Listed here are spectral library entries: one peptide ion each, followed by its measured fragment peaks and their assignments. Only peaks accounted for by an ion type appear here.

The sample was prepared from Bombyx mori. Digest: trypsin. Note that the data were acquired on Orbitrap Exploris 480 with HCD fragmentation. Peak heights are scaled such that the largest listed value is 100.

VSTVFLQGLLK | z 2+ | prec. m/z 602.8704
129.10	21	y1-H2O
130.09	14	y1-NH3
147.11	27	y1
159.11	24	a2
169.10	9	b2-H2O
173.13	35	internal TV-CO
183.11	11	internal TV-H2O
187.11	19	b2
199.18	5	internal LL-CO
201.12	16	internal TV
219.15	6	internal VF-CO
227.18	5	internal LL
233.17	9	internal FL-CO
242.15	6	internal LQ
247.14	6	internal VF
260.20	13	y2
261.16	6	internal FL
270.15	51	b3-H2O
288.16	9	b3
299.17	9	internal LQG
369.21	7	b4-H2O
373.28	4	y3
389.22	4	internal FLQ
412.26	6	internal LQGL
430.30	24	y4
446.24	7	internal FLQG
500.82	4	y9-H2O 2+
541.34	11	y5-NH3
558.36	21	y5
671.45	38	y6
818.52	100	y7
917.59	27	y8
1018.63	22	y9
1105.67	22	y10
ID confidence: near certain

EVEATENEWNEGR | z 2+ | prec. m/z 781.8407
173.09	10	internal AT
175.12	15	y1
201.09	19	internal EA
201.12	100	a2
211.11	37	b2-H2O
213.09	7	internal TE-H2O
229.12	36	b2
231.10	6	internal TE
232.14	31	y2
244.09	6	internal EN
284.13	14	internal EAT-H2O
302.13	6	internal EAT
340.15	34	b3-H2O
358.16	20	b3
361.18	13	y3
411.19	8	b4-H2O
429.20	6	b4
475.23	28	y4
512.24	9	b5-H2O
661.31	49	y5
790.35	25	y6
887.37	9	y7-NH3
904.39	62	y7
1015.43	9	y8-H2O
1016.42	11	y8-NH3
1033.44	57	y8
1117.46	7	y9-NH3
1134.48	81	y9
1187.51	8	y10-H2O
1188.50	7	y10-NH3
1205.52	58	y10
1316.56	12	y11-H2O
1317.55	12	y11-H2O M+1
1334.56	47	y11
ID confidence: near certain

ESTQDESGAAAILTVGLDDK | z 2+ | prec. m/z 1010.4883
199.07	14	b2-H2O
212.10	12	internal TQ-H2O
217.08	10	b2
230.11	23	internal TQ
244.09	14	internal QD
262.14	22	y2
299.14	11	internal STQ-H2O
300.12	14	b3-H2O
317.15	14	internal STQ
327.13	7	internal TQD-H2O
345.14	19	internal TQD
373.13	6	internal QDE
377.17	23	y3
428.18	13	b4-H2O
432.17	6	internal STQD
490.25	10	y4
543.20	24	b5-H2O
547.27	100	y5
561.22	11	b5
646.34	39	y6
672.25	11	b6-H2O
747.39	70	y7
860.48	63	y8
887.33	7	b9-H2O
905.35	7	b9
958.38	6	b10-H2O
973.56	33	y9
1001.49	6	precursor-H2O 2+
1029.42	5	b11-H2O
1044.60	37	y10
1047.42	9	b11
1115.63	43	y11
1186.68	17	y12
1243.70	42	y13
1330.73	46	y14
1459.77	17	y15
1574.80	25	y16
ID confidence: near certain

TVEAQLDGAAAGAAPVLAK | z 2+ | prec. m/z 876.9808
173.13	86	a2
200.10	30	internal GAA
201.12	69	b2
218.15	16	y2
311.13	32	internal EAQ-H2O
329.15	34	internal EAQ
330.17	71	b3
331.23	28	y3
381.25	19	internal APVL
401.21	30	b4
511.25	18	b5-H2O
527.36	100	y5
529.27	20	b5
598.40	30	y6
726.46	41	y8
939.58	22	y11
996.59	24	y12
1111.61	100	y13
1224.70	51	y14
ID confidence: near certain

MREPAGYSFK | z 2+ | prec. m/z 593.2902
129.10	93	y1-H2O
130.09	63	y1-NH3
136.08	49	imm. Y
147.11	100	y1
271.12	17	b2-NH3
276.17	9	y2-H2O
288.15	9	b2
294.18	43	y2
381.21	25	y3
389.19	21	a3
400.17	5	b3-NH3
403.19	5	b7 2+
417.19	14	b3
437.70	5	b8-H2O 2+
446.70	7	b8 2+
544.28	5	y4
584.29	26	precursor-H2O 2+
601.30	6	y5
642.30	39	b6
769.39	16	y7
777.37	36	a7
805.37	44	b7
864.41	39	a8
874.39	39	b8-H2O
892.40	73	b8
898.43	8	y8
1011.48	64	a9
1037.51	5	y9-NH3
1039.47	31	b9
ID confidence: near certain

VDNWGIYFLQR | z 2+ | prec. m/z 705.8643
159.09	35	imm. W
171.11	7	internal GI
175.12	50	y1
187.11	15	a2
215.10	27	b2
230.08	9	internal DN
286.15	7	y2-NH3
303.18	8	y2
329.15	27	b3
416.26	8	y3
563.33	18	y4
697.35	6	precursor-NH3 2+
726.40	60	y5
839.48	24	y6
896.50	100	y7
1082.58	29	y8
1196.63	12	y9
1311.66	7	y10
ID confidence: near certain